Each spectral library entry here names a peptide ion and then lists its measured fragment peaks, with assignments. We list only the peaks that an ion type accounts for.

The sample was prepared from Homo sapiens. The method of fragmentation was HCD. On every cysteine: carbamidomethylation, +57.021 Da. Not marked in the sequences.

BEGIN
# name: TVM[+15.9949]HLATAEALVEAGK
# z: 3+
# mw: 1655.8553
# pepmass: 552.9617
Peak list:
(110.072) 89 = H immonium
(129.103) 177 = y(1)-H2O
(145.098) 97 = int. AT-CO
(147.113) 102 = y(1)
(155.082) 55 = int. AT-H2O
(157.134) 121 = int. LA-CO
(173.093) 203 = int. AT
(173.129) 444 = a(2)
(185.129) 106 = int. LA
(185.165) 96 = int. LV-CO
(186.124) 79 = y(2)-H2O
(201.088) 207 = int. AE
(201.124) 149 = b(2)
(204.135) 284 = y(2)
(213.160) 73 = int. LV
(229.119) 106 = int. VE
(272.126) 67 = int. AEA
(275.172) 579 = y(3)
(285.103) 115 = int. M[+15.9949]H
(300.157) 68 = int. VEA
(302.135) 72 = int. TAE
(308.688) 69 = y(6)²⁺
(314.172) 55 = int. EAL
(376.693) 169 = b(7)-H2O²⁺
(385.701) 74 = b(7)²⁺
(386.204) 302 = y(4)-H2O
(404.215) 608 = y(4)
(412.213) 139 = b(8)-H2O²⁺
(421.217) 93 = b(8)²⁺
(457.223) 70 = a(4)
(469.223) 62 = int. M[+15.9949]HLA
(476.732) 91 = b(9)-H2O²⁺
(485.217) 146 = b(4)
(485.737) 128 = b(9)²⁺
(503.284) 1000 = y(5)
(521.257) 68 = b(10)²⁺
(570.310) 82 = a(5)
(598.302) 277 = b(5)
(616.368) 636 = y(6)
(669.341) 321 = b(6)
(687.406) 765 = y(7)
(752.377) 270 = b(7)-H2O
(770.385) 203 = b(7)
(798.437) 109 = y(8)-H2O
(816.450) 358 = y(8)
(823.415) 198 = b(8)-H2O
(841.424) 197 = b(8)
(887.487) 134 = y(9)
(970.468) 229 = b(9)
(988.537) 73 = y(10)
(1041.508) 214 = b(10)
(1059.568) 57 = y(11)
END
Certainty: 0.99

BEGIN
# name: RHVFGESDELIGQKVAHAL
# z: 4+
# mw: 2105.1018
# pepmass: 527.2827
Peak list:
(101.071) 112 = Q immonium
(102.055) 228 = E immonium
(110.071) 365 = H immonium
(120.081) 951 = F immonium
(294.167) 286 = b(2)
(332.108) 95 = int. ESD
(340.199) 89 = y(3)
(365.240) 102 = a(3)
(393.235) 370 = b(3)
(464.718) 115 = b(8)²⁺
(529.238) 195 = b(9)²⁺
(540.309) 81 = b(4)
(597.317) 79 = b(5)
(749.439) 100 = y(7)-NH3
(766.453) 1000 = y(7)
(823.479) 180 = y(8)
(936.568) 80 = y(9)
(1057.460) 73 = b(9)
END
Certainty: 0.99